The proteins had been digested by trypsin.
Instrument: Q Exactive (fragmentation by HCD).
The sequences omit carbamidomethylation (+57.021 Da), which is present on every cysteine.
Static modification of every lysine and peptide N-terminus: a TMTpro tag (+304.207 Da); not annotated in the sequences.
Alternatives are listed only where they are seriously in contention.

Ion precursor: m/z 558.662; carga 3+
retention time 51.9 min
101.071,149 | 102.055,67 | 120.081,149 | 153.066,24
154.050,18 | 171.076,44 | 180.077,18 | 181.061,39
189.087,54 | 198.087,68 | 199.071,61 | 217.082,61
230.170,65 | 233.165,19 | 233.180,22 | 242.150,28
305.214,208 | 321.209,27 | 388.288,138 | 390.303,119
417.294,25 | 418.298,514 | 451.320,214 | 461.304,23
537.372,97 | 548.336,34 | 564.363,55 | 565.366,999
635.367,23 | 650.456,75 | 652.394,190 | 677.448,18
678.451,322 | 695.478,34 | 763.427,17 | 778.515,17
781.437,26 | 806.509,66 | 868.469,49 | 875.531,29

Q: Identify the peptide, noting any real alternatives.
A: LFLQSESNK - 0.99

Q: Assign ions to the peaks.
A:
101.071,imm Q
102.055,imm E
120.081,imm F
189.087,int. SE-CO
199.071,int. SE-H2O
217.082,int. SE
242.150,int. LQ
305.214,whole tag
390.303,a1
418.298,b1
451.320,y1
537.372,a2
548.336,y2-NH3
565.366,b2
635.367,y3-NH3
650.456,a3
652.394,y3
678.451,b3
763.427,y4-H2O
778.515,a4
781.437,y4
806.509,b4
868.469,y5
875.531,b5-H2O

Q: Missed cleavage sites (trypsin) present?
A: Zero missed sites.